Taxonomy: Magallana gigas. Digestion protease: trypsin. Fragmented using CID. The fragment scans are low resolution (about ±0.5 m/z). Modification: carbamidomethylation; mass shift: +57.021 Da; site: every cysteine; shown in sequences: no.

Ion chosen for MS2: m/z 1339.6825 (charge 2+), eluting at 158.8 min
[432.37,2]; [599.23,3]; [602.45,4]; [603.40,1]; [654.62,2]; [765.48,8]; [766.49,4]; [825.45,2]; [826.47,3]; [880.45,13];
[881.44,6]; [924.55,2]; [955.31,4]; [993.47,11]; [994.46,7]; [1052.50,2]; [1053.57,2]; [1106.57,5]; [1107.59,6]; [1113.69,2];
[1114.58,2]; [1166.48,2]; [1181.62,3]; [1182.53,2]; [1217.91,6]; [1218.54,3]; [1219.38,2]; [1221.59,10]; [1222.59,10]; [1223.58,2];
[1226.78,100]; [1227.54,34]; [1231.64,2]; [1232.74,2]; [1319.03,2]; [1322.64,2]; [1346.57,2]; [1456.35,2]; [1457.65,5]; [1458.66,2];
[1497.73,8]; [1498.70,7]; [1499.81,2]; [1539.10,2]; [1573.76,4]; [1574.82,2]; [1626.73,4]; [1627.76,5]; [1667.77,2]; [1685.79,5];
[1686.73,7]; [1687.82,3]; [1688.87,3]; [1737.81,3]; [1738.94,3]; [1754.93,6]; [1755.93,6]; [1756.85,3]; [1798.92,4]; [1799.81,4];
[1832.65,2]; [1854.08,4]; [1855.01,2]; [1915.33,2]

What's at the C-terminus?
Arginine (R)

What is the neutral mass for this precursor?
With 1.00728 as the proton mass, (m/z − 1.00728) × 2 = 2677.350 Da.

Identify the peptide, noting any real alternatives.
  ILPEGEGEVQEYIDIIDYAVGLSR - firm

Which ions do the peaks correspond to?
{"y4+": 432.37, "y6+": 602.45, "y6+ isotope": 603.40, "y7+": 765.48, "y7+ isotope": 766.49, "y8+": 880.45, "y8+ isotope": 881.44, "b9+": 924.55, "y9+": 993.47, "y9+ isotope": 994.46, "b10+": 1052.50, "y10+": 1106.57, "b11+": 1181.62, "b11+ isotope": 1182.53, "y11+": 1221.59, "y22++": 1226.78, "b13+": 1457.65, "b13+ isotope": 1458.66, "y13+": 1497.73, "y13+ isotope": 1498.70, "y14+": 1626.73, "y14+ isotope": 1627.76, "b15-H2O+": 1667.77, "b15+": 1685.79, "y15-NH3+": 1737.81, "y15-NH3+ isotope": 1738.94, "y15+": 1754.93, "y15+ isotope": 1755.93, "b16+": 1798.92, "b16+ isotope": 1799.81}

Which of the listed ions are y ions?
y4, y6, y7, y8, y9, y10, y11, y13, y14, y15 and y22.

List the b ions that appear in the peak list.
b9, b10, b11, b13, b15 and b16.

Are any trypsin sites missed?
Count: 0.

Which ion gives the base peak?
mz=1226.78; ion=y22++; description=the last 22 residues (PEGEGEVQEYIDIIDYAVGLSR), charge 2+